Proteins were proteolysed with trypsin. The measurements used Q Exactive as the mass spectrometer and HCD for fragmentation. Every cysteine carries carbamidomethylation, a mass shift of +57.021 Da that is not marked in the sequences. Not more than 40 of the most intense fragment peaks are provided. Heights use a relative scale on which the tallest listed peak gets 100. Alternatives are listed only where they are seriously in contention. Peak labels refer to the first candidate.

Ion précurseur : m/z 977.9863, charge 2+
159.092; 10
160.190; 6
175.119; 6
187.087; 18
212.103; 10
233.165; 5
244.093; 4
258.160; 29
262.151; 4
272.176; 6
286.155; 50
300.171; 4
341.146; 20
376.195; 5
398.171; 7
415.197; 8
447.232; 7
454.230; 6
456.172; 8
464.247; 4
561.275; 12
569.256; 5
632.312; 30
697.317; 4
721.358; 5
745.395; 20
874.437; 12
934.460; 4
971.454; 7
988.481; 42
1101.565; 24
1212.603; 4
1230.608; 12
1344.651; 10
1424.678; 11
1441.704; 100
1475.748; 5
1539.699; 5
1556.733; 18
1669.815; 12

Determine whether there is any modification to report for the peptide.
Modifications to report: none.

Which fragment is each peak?
W immonium 159.092
y1+ 175.119
PN internal 212.103
NE internal 244.093
a2+ 258.160
y2+ 262.151
WL-CO internal 272.176
b2+ 286.155
WL internal 300.171
PNE internal 341.146
y3+ 376.195
WLD internal 415.197
y4+ 447.232
PNEI internal 454.230
DPNE internal 456.172
y5+ 561.275
y6+ 632.312
PNEINE internal 697.317
y13++ 721.358
y7+ 745.395
y8+ 874.437
y9-NH3+ 971.454
y9+ 988.481
y10+ 1101.565
y11-H2O+ 1212.603
y11+ 1230.608
y12+ 1344.651
y13-NH3+ 1424.678
y13+ 1441.704
y14-NH3+ 1539.699
y14+ 1556.733
y15+ 1669.815

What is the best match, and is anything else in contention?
{"VWLDPNEINEIANANSR": 0.99}

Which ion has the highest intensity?
That peak, m/z 1441.704, is y13+: the last 13 residues (PNEINEIANANSR), charge 1+.

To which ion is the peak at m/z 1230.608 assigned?
m/z 1230.608 corresponds to y11+, i.e. the last 11 residues (EINEIANANSR), charge 1+.

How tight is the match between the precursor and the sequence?
Referenced to the computed m/z of 977.9845, the error is +1.8 ppm.

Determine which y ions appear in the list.
y1, y2, y3, y4, y5, y6, y7, y8, y9, y10, y11, y12, y13, y14 and y15.